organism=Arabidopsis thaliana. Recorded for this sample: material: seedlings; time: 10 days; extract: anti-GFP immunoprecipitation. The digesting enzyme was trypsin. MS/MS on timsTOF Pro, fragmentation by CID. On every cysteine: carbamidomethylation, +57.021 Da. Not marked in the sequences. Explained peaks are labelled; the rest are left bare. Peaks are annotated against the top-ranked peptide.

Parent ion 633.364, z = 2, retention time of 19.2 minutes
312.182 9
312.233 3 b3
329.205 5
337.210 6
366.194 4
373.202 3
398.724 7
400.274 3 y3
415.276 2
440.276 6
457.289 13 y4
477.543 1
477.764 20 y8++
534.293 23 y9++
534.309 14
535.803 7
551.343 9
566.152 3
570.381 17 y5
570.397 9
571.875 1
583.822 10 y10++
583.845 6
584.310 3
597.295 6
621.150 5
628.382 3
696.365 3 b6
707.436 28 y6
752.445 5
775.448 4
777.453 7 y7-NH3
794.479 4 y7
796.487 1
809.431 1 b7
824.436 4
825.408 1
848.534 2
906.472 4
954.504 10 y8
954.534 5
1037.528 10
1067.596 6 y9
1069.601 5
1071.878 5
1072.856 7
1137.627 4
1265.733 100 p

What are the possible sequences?
VVLCSHLGRPK
Confidence in the match: near certain, 99%
Competing matches: -

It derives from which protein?
Phosphoglycerate kinase 3, cytosolic (PGK3, Q9SAJ4), residues 59 to 69; it is shared, with other genes numbering 1.